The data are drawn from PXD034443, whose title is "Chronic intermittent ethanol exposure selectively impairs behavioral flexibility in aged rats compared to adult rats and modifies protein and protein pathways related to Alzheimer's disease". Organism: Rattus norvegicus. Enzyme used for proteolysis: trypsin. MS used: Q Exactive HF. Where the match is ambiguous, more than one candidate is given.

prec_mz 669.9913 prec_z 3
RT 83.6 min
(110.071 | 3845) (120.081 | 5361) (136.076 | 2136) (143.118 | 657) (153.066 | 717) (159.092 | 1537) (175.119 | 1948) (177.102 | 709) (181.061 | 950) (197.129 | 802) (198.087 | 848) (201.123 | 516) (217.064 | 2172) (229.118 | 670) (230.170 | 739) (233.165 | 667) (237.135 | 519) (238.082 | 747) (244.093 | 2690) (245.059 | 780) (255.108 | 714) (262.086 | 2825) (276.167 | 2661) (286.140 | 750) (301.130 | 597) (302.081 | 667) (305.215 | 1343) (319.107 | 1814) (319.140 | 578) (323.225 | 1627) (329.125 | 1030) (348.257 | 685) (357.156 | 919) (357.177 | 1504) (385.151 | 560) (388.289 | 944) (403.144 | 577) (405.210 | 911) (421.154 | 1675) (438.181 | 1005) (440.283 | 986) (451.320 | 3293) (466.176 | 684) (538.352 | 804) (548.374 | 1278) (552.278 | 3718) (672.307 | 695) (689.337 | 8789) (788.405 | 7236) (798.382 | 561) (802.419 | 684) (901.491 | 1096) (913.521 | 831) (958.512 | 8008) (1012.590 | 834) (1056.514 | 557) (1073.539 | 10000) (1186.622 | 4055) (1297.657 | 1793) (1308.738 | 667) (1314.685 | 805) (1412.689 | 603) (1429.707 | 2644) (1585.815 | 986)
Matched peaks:
imm. H: 110.071
imm. F: 120.081
y1: 175.119
b2-CH4SO: 198.087
int. ID-CO: 201.123
int. ID: 229.118
int. VH: 237.135
int. DQ: 244.093
b2-NH3: 245.059
b3-CH4SO: 255.108
b2: 262.086
y2: 276.167
int. IDG: 286.140
b3-NH3: 302.081
b3: 319.107
int. NGF: 319.140
int. IDQ: 357.177
y3: 405.210
a4: 438.181
b4: 466.176
y4: 552.278
y5-NH3: 672.307
y5: 689.337
y6: 788.405
y7: 901.491
y8: 958.512
y9-NH3: 1056.514
y9: 1073.539
y10: 1186.622
y11-NH3: 1297.657
y11: 1314.685
y12-NH3: 1412.689
y12: 1429.707
Shortlist:
1. M[Oxidation]NGFIDQIDGIVHFETR	0.99
Mods: oxidation on M1 | Theoretical neutral mass: 2006.9520 Da | Precursor mass error: +0.0 ppm | Backbone bonds with an ion: 15 of 16 | Protein: COP9 signalosome complex subunit 4 (Cops4, Q68FS2) | Residues: 348-364 | Residues whose order the peaks leave open: M1-N2